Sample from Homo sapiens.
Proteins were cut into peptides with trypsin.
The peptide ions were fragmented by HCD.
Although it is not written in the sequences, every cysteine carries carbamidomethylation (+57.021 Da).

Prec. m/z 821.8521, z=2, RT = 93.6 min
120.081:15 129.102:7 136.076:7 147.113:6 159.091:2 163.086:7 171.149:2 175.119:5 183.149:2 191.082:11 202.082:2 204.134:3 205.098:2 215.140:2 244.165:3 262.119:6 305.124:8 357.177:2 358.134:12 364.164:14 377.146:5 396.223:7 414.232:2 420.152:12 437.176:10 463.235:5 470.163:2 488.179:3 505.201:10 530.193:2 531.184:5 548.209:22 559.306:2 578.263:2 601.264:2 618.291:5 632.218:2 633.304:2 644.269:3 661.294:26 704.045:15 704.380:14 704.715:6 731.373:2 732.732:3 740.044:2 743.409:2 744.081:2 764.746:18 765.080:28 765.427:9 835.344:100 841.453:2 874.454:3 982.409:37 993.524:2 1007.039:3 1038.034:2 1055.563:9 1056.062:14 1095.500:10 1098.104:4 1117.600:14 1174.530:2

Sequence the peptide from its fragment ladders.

The 2+ precursor at m/z 821.8521 corresponds to a neutral mass of 1641.690 Da.

y series from the C-terminal end, starting value H2O + H+ (19.018):
y1 147.113: +128.095 = K
y2 204.134: +57.021 = G
y3 364.164: +160.030 = C(+57.02)
y4 463.235: +99.071 = V
y5 578.263: +115.028 = D
y7 835.344: +257.081 = a gap (could be C(+57.02) + P, in either order)
y8 982.409: +147.065 = F
y9 1095.500: +113.091 = L/I
Last y -> MH+ (whole peptide): 547.20 = a stretch that the mass alone does not identify

b ladder from the N-terminus, baseline proton = 1.007:
b1 191.082: +190.075 = F with the terminal +43.01
b2 305.124: +114.042 = N
b3 420.152: +115.028 = D
b4 548.209: +128.057 = Q
b5 661.294: +113.085 = L/I

From these steps alone: [+43.0058]-FNDQLF{257.081}DVCGK. L = Leu or Ile.

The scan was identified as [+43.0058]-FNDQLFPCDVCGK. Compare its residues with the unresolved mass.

257.081 = PC[+57.0215] (calculated 257.083)
The whole peptide comes to 1641.692 Da, against 1641.690 measured.

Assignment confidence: 0.99
Matched peaks:
120.081,imm. F
129.102,y1-H2O
147.113,y1
163.086,a1
191.082,b1
204.134,y2
305.124,b2
357.177,DQL internal
358.134,NDQ internal
364.164,y3
420.152,b3
463.235,y4
531.184,b4-NH3
548.209,b4
578.263,y5
632.218,PCDVC internal
633.304,a5
644.269,b5-NH3
661.294,b5
835.344,y7
982.409,y8
1095.500,y9